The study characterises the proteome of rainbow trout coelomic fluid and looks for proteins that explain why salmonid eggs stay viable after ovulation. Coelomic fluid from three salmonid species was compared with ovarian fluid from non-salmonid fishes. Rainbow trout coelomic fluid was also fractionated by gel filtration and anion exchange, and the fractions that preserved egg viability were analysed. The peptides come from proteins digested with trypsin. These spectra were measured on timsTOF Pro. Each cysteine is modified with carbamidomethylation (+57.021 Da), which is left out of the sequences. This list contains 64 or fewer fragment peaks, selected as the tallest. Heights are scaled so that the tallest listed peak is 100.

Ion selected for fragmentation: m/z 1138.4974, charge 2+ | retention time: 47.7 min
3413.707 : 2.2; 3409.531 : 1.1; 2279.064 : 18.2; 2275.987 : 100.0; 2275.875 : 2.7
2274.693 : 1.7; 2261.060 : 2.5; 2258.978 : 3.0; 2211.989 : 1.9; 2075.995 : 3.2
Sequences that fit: {"FSDEEEFPDLSLHNNHM[+15.9949]AK": "60%", "something unlisted": "40%"}
Assignments: {"2275.99": "p"}